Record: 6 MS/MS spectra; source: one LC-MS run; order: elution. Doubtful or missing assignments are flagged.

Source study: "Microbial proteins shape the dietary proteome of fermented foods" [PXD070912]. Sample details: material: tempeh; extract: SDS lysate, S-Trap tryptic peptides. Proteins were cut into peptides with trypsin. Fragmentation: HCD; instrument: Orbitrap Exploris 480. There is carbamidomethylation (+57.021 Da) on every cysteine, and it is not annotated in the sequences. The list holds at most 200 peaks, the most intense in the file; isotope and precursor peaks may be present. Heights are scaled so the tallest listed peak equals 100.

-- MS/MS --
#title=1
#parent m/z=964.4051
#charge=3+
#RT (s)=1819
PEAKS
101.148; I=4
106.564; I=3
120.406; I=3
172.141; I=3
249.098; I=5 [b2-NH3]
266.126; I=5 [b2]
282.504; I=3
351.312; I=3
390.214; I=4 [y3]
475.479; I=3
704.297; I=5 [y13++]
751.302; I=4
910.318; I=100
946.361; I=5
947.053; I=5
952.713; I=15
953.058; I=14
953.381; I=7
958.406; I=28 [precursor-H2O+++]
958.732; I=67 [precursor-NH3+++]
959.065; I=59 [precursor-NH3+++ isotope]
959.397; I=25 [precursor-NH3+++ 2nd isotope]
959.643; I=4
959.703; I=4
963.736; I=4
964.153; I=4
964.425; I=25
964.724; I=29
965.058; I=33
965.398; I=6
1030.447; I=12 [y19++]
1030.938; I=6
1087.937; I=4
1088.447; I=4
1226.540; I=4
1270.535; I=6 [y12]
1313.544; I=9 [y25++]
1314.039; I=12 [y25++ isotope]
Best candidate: QHSSGGYDGDTNKHHGTTGGYNDDTNR
Confidence: toss-up
Observed mass: 2890.193 Da

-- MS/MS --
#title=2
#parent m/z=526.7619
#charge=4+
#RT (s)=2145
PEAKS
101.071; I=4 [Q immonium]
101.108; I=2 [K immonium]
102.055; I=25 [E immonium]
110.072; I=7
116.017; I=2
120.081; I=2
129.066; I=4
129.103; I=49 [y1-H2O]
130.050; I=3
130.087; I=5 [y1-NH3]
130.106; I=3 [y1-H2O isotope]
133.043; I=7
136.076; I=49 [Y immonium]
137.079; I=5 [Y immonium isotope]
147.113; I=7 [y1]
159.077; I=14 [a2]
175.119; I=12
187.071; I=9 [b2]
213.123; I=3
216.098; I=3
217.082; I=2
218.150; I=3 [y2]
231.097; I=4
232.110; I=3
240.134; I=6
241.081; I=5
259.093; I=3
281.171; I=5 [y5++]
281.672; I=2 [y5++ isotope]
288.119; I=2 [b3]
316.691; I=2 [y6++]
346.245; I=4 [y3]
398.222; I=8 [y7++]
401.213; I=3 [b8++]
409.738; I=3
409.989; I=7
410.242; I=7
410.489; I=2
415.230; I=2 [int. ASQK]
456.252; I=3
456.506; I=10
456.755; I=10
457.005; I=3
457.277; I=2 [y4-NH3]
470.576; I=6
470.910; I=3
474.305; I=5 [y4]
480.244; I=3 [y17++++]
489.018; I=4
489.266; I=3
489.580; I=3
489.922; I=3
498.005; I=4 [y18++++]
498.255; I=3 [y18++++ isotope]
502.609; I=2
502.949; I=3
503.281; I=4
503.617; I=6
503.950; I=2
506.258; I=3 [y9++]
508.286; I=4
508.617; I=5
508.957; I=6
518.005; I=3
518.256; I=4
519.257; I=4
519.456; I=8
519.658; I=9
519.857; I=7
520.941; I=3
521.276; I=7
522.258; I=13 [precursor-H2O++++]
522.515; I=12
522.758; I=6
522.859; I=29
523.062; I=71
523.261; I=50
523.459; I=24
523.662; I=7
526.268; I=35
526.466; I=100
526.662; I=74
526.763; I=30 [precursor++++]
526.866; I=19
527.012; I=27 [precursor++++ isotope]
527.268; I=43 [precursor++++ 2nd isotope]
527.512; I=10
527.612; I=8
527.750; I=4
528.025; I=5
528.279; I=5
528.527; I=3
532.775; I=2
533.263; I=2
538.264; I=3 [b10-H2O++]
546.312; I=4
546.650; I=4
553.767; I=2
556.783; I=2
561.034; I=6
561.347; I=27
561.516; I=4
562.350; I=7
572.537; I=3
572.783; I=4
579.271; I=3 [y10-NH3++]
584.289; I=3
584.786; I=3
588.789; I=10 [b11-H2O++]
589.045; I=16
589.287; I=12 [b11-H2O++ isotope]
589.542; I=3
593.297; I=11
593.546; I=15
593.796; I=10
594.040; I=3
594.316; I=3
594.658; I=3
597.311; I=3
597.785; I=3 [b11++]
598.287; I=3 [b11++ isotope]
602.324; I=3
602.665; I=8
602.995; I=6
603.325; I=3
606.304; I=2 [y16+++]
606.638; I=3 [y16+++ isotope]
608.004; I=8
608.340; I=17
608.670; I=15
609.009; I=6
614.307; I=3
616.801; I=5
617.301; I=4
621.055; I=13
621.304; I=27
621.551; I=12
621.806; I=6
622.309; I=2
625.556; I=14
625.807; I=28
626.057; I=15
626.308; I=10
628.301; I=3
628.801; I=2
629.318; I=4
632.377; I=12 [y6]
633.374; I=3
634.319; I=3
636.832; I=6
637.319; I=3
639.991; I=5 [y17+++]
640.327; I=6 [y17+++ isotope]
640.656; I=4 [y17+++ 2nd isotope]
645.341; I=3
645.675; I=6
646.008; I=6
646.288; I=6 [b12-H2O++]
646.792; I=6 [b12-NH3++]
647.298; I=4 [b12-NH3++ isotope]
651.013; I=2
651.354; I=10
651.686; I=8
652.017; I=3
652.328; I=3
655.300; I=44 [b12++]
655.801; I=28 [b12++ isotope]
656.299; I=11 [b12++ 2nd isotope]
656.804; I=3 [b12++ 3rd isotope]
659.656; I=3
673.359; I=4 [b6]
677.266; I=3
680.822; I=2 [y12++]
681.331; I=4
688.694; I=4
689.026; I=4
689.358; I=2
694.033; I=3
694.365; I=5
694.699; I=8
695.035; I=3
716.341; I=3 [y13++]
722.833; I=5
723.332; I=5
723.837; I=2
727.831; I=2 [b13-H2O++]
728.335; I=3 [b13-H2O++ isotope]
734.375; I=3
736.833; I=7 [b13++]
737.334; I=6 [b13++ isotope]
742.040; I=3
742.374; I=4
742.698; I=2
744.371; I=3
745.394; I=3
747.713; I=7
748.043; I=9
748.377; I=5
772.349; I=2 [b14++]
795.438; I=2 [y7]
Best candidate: DATKEKAGEYTDYASQKAK
Confidence: near certain
Observed mass: 2103.018 Da; Stretches of unproven order: K4-K6, E9-Y10

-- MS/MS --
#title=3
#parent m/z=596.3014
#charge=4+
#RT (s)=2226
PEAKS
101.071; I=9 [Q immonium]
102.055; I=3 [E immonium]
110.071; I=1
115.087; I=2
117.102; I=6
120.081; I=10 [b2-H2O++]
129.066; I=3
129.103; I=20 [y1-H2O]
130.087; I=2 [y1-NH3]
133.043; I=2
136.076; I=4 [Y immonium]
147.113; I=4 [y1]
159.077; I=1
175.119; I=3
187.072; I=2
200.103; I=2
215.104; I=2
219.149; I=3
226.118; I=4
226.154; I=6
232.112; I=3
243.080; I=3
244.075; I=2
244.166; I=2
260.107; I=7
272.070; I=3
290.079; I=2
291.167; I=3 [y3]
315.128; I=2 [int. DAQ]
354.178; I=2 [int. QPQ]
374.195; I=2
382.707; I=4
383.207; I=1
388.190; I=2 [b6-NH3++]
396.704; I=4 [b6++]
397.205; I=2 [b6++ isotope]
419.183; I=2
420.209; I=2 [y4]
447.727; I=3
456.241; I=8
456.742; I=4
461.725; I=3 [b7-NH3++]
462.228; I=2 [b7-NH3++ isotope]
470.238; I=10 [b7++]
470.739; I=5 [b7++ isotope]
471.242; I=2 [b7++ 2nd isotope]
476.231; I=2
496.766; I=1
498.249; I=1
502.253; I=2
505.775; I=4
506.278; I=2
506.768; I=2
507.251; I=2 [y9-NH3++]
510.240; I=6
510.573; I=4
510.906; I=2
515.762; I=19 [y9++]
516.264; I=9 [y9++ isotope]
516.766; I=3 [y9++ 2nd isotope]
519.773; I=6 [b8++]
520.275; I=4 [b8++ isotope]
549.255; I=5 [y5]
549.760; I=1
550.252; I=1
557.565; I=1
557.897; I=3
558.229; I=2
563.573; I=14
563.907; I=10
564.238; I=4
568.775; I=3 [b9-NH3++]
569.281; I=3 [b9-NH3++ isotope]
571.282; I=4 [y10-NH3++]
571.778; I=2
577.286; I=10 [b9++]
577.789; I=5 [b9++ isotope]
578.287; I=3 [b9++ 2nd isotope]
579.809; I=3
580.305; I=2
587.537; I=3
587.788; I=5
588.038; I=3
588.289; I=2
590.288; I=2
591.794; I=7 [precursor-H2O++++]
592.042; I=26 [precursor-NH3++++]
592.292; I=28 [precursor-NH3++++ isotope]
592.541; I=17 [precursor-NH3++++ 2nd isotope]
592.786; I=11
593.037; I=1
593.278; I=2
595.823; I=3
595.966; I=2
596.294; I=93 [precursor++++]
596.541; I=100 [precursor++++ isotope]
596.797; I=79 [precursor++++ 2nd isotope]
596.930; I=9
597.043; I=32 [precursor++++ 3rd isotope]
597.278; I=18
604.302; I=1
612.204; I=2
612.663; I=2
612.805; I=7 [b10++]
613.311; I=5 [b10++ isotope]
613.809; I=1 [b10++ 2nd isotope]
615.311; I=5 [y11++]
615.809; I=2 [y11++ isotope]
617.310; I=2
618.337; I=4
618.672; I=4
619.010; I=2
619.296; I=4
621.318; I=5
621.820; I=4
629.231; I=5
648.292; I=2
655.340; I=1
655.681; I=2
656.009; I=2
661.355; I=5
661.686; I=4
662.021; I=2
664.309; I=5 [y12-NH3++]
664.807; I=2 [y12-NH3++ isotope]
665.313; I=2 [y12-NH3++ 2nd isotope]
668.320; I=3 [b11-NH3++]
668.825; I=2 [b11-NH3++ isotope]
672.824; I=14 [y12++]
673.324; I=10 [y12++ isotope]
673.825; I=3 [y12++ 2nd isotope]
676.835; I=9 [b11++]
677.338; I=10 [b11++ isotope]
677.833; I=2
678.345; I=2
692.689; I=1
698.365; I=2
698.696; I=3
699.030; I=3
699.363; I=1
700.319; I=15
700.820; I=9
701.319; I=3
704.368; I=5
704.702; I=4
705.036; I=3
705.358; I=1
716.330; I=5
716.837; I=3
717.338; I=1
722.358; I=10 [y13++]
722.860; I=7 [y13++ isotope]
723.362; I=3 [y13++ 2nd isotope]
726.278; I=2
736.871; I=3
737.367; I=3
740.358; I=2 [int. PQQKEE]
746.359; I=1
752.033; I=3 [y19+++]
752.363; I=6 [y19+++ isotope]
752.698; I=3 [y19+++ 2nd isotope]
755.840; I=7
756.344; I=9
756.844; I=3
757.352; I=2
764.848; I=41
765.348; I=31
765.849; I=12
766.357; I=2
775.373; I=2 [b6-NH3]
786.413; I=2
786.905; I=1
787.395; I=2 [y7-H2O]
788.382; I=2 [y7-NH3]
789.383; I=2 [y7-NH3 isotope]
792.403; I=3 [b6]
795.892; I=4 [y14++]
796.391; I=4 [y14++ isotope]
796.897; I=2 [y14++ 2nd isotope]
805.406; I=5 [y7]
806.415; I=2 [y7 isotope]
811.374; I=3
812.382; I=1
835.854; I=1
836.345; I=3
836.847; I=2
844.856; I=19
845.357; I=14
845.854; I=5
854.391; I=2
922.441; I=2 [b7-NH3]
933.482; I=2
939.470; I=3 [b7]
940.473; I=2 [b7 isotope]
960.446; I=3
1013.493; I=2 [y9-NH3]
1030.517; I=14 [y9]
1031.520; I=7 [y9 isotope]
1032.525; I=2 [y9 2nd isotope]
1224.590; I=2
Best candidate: KQRESYFVDAQPQQKEEGSK
Confidence: near certain
Observed mass: 2381.176 Da; Stretches of unproven order: Q2-Y6, P12-Q13, Q14-K15, G18-S19

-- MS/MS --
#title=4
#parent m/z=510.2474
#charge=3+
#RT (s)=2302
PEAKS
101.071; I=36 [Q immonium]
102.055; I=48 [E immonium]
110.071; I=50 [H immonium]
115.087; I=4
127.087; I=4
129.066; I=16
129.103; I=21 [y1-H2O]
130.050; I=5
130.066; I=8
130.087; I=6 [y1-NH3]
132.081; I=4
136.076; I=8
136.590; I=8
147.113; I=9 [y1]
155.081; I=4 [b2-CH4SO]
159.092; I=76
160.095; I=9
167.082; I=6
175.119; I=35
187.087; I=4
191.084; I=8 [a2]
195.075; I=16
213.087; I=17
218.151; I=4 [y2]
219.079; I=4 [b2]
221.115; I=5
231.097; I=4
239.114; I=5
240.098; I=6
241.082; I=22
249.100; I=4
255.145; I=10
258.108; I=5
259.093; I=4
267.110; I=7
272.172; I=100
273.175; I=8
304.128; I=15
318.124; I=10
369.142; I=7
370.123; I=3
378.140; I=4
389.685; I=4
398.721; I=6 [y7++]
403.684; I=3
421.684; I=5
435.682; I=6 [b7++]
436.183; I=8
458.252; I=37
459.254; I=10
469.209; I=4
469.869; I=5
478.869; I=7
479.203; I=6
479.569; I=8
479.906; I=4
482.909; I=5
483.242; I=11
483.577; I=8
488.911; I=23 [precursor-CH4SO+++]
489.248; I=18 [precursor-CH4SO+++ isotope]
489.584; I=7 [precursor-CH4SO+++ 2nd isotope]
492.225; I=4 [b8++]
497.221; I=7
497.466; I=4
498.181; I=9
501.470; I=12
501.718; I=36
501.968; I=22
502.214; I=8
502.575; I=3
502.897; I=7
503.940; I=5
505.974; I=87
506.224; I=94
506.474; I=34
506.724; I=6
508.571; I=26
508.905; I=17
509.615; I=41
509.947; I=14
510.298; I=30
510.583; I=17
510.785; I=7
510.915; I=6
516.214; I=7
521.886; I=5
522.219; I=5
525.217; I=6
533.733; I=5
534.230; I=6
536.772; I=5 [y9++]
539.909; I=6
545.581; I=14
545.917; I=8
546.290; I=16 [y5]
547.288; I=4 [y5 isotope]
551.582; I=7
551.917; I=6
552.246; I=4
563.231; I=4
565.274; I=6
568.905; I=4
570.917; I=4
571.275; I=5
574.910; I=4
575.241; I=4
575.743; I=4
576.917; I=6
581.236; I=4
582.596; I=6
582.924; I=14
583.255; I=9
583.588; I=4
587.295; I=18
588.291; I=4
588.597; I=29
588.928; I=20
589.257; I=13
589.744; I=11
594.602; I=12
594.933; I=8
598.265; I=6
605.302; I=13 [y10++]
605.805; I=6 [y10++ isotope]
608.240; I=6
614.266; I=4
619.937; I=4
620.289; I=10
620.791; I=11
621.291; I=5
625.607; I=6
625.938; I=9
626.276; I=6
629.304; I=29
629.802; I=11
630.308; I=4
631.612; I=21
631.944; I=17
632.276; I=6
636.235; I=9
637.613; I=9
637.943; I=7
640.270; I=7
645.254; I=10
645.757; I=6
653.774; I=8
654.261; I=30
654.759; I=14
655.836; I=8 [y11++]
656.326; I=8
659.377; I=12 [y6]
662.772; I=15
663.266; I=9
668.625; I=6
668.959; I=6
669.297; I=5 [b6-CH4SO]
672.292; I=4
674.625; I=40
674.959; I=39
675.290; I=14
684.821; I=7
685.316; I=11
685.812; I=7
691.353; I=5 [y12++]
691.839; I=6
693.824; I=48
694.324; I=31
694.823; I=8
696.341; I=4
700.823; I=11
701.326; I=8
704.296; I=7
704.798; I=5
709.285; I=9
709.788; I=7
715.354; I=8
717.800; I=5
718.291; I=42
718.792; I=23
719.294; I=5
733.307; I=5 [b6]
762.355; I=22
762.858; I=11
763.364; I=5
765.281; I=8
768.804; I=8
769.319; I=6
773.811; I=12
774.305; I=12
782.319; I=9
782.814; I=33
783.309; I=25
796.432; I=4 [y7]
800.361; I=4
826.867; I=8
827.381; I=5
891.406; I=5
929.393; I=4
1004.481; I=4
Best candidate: M(ox)ATHFEHLAEQAK
Confidence: very likely
Observed mass: 1527.720 Da; Stretches of unproven order: F5-E6, A9-Q11

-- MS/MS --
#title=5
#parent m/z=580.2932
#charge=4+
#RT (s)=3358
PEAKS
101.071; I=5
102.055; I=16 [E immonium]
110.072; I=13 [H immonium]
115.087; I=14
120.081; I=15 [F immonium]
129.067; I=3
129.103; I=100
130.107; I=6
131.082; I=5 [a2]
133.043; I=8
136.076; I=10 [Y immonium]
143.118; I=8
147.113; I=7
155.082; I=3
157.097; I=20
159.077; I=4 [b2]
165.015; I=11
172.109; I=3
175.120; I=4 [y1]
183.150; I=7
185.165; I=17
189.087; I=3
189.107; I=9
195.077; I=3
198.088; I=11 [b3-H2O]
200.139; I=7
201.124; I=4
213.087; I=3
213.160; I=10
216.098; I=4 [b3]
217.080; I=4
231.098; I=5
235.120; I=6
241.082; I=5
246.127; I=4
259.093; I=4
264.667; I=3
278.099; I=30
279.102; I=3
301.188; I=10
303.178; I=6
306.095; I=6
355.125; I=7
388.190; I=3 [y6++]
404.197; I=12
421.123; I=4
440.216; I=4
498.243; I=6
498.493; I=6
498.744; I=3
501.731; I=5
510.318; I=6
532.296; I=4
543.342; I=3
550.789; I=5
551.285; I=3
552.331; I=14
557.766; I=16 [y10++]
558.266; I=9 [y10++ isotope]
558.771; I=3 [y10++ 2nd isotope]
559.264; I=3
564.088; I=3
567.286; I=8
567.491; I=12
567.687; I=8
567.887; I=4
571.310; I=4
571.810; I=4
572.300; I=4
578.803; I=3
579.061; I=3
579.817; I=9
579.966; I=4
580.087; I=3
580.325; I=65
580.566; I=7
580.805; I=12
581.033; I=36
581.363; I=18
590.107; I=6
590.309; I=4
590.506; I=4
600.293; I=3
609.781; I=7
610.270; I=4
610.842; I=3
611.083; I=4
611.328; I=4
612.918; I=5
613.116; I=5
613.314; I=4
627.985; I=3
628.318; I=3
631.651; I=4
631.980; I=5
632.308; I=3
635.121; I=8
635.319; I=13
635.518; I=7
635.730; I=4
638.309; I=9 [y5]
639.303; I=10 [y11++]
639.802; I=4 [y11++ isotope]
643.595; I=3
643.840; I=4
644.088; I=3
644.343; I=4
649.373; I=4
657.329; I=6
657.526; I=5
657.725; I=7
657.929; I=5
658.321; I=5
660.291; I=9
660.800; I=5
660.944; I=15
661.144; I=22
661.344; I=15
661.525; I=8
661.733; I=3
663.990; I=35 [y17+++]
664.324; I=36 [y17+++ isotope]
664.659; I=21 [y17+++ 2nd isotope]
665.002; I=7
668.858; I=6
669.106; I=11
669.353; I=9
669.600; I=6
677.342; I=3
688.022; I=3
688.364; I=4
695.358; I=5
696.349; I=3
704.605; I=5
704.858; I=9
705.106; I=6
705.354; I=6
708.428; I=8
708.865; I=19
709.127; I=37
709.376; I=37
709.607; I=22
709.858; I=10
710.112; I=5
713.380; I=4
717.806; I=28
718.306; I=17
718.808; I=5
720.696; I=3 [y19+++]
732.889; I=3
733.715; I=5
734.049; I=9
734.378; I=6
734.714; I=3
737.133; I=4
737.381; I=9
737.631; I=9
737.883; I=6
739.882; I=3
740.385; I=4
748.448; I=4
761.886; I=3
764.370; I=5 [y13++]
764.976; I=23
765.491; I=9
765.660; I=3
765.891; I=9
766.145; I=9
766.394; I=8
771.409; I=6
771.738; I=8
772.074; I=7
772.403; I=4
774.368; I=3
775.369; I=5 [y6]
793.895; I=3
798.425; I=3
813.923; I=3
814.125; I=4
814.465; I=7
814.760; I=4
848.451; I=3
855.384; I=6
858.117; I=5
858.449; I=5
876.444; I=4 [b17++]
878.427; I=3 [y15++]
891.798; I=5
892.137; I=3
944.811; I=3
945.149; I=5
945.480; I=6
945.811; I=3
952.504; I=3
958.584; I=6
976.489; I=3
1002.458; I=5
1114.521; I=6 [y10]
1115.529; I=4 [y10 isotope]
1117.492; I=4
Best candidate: ASGIPHEVHIYPGNAHAFMNR
Confidence: very likely
Observed mass: 2317.144 Da; Stretches of unproven order: A1-S2, P5-H6, E7-V8, H9-I10, P12-A15, F18-N20

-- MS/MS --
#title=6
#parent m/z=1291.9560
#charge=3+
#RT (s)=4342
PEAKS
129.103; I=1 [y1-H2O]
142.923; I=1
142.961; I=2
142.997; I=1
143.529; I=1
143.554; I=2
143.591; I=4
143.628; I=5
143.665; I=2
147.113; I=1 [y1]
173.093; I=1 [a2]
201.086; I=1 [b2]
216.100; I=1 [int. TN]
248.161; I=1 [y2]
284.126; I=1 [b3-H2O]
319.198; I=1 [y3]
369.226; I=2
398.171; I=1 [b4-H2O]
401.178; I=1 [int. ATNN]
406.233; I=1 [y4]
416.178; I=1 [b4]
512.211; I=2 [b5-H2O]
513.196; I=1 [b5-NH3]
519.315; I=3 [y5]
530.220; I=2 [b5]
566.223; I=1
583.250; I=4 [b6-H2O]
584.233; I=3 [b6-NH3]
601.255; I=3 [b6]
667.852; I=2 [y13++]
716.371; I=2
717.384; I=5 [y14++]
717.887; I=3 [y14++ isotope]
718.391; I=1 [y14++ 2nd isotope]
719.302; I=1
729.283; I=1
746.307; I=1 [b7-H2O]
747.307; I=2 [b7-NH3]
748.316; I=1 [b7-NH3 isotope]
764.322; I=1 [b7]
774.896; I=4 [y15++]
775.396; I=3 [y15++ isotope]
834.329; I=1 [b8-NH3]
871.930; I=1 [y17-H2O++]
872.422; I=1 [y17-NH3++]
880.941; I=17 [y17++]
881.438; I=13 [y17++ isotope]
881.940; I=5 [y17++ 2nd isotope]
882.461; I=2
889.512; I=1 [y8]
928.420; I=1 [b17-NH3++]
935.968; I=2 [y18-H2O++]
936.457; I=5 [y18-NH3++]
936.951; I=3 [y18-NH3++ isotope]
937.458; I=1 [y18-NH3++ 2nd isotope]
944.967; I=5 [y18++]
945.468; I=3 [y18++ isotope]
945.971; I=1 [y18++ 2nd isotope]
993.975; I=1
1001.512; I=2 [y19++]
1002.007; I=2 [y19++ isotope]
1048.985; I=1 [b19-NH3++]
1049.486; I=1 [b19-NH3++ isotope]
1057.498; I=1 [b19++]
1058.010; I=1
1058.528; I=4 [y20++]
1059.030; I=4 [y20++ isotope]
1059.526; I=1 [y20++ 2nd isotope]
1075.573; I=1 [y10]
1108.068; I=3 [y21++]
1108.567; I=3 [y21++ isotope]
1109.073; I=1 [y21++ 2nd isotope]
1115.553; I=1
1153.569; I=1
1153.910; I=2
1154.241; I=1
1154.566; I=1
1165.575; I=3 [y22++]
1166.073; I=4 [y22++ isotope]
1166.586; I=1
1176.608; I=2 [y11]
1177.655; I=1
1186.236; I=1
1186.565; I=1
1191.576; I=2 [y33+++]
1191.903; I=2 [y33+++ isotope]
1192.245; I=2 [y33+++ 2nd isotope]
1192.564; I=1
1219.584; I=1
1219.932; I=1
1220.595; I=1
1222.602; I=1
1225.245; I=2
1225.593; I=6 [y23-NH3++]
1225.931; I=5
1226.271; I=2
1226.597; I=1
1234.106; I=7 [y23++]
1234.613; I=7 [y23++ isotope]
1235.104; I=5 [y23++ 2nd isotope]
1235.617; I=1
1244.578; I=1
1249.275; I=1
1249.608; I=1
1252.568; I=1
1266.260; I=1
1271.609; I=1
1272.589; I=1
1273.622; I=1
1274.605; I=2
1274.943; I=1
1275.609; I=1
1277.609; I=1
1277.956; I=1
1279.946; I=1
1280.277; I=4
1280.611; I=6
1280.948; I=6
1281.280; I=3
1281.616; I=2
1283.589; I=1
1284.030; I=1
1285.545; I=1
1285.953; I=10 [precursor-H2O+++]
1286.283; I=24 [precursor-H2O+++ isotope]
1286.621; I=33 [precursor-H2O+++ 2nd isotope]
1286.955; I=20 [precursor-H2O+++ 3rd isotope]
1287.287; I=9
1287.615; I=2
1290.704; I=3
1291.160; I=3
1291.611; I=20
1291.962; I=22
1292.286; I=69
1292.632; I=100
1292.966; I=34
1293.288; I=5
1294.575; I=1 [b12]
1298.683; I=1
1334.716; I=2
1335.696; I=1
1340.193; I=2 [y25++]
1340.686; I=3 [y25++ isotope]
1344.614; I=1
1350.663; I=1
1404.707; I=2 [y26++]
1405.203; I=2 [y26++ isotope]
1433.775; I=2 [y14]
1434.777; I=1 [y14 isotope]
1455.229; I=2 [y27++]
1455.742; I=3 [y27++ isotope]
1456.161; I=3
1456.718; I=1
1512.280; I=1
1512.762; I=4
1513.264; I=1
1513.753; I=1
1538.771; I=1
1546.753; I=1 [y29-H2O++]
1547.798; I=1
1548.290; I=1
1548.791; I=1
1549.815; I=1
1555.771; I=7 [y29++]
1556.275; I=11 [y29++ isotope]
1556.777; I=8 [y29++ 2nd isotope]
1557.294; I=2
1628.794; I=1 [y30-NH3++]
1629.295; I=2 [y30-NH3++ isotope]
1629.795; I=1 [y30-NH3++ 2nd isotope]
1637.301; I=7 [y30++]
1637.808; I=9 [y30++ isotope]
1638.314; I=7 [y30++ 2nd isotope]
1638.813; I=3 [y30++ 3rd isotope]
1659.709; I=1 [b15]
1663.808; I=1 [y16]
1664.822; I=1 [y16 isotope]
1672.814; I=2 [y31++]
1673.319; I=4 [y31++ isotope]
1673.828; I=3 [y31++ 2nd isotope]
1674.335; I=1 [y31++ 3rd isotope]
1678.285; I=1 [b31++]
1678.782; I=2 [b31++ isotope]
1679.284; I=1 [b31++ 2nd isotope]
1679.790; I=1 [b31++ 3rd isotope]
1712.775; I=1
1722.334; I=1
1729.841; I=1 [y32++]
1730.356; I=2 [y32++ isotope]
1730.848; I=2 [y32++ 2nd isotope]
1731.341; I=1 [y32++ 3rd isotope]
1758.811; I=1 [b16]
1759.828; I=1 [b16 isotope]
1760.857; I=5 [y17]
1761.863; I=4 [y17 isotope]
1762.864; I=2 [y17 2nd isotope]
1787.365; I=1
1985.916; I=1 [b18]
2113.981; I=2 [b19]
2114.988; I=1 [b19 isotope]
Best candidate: EATNNAYSNTEVIHDVNIQPDDVSATGEVRDISATK
Confidence: near certain
Observed mass: 3872.846 Da; Stretches of unproven order: E1-A2, S8-N9, S24-A25, G27-E28, V29-D31